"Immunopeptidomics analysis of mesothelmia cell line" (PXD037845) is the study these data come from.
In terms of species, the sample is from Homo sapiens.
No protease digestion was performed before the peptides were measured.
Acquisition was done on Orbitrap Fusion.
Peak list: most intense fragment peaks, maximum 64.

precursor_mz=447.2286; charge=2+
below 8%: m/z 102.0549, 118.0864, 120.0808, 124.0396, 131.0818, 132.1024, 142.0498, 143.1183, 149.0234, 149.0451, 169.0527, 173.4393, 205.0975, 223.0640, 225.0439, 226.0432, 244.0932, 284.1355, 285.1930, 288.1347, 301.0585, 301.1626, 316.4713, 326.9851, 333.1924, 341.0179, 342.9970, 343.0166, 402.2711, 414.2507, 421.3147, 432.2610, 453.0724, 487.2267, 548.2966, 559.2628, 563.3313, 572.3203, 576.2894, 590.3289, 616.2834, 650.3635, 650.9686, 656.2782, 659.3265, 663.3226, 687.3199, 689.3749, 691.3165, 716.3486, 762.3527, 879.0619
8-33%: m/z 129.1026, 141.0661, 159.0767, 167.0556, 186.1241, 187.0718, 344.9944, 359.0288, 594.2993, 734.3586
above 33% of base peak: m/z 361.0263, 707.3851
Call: GEGSRFGAI 0.99
PTMs: none
Chemical formula: C38H60N12O13
Bond coverage: 6 of 8
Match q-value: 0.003
Residues the ladder does not order: G1-E2, F6-G7
Ion assignments:
  102.0549 immonium E
  120.0808 immonium F
  132.1024 y1
  159.0767 a2
  187.0718 b2
  244.0932 b3
  301.1626 internal GSR
  487.2267 b5
  563.3313 y5
  616.2834 b6-H2O
  650.3635 y6
  663.3226 a7
  689.3749 y7-H2O
  691.3165 b7
  707.3851 y7
  734.3586 a8
  762.3527 b8